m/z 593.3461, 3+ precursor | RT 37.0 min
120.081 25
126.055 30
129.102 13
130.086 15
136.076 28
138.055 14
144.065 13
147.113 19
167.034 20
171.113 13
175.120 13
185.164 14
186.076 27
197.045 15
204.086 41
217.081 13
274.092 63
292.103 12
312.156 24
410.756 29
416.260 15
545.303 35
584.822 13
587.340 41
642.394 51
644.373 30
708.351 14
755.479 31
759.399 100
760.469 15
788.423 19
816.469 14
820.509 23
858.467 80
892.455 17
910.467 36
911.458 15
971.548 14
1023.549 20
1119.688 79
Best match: EELRPVGELILRPEK, 90%
PTMs: none
Chemical formula: C79H136N22O24
Monoisotopic mass: 1777.0098 Da
Precursor mass error: +3.8 ppm
Share of listed intensity explained: 25%
Backbone bonds with an ion: 5 of 14
Neutral mass: 1777.016 Da
Stretches of unproven order: L3-E8, L11-E14
Fragment assignments:
y(1)+	147.113
y(5)+	642.394
y(6)+	755.479
y(13)++	760.469
b(8)+	910.467
b(9)+	1023.549
b(14)++	816.469
y(1)-H2O+	129.102
y(1)-NH3+	130.086
b(8)-H2O+	892.455
precursor-H2O+++	587.340
Likely interfering peptide: ESIVDVEAAVR, 2+, precursor 594.31. Ions: y(1)+ 175.120, b(2)+ 217.081, y(4)+ 416.260, y(5)+ 545.303, y(6)+ 644.373, y(7)+ 759.399, y(8)+ 858.467, y(9)+ 971.548

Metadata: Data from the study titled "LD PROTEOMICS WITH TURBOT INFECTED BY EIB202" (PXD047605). Sample origin: Scophthalmus maximus. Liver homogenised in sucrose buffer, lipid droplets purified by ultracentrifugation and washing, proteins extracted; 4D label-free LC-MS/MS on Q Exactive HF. Sample conditions: material: liver lipid droplets; time: 48 hours post-injection; treatment: PBS injection (control). Cleaved with trypsin. Spectra from Q Exactive HF, fragmentation method HCD.